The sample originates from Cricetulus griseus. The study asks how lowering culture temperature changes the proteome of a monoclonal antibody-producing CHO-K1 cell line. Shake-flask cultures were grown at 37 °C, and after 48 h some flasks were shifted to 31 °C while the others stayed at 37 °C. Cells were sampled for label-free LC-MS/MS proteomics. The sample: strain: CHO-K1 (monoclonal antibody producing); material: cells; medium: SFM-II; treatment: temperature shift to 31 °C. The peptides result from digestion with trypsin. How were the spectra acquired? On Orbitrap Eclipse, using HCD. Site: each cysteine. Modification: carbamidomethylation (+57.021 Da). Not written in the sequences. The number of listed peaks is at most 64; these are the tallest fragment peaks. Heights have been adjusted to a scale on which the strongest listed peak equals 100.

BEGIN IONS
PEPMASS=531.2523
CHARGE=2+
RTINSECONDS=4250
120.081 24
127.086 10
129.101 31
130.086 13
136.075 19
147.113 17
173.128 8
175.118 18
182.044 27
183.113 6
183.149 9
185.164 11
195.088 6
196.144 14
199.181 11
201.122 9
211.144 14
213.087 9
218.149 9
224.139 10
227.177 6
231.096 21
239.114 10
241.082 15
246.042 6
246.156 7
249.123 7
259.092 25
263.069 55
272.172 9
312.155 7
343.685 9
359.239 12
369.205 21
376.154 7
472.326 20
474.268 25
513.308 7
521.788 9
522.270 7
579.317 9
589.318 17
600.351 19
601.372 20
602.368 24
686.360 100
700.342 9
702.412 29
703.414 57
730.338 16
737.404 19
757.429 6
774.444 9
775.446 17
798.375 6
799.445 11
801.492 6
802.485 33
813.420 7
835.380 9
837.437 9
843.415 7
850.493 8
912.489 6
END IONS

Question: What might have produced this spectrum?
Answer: {"DM(+15.99)LPGPYPR": "90%"}

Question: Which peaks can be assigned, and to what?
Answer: y1 +R (175.118), y2 +P (272.172), y6 (686.360), y6²⁺ (343.685), y7 +L (799.445), b2 +DM(+15.99) (263.069), b3 +L (376.154), b3-CH4SO (312.155), immonium Y (136.075)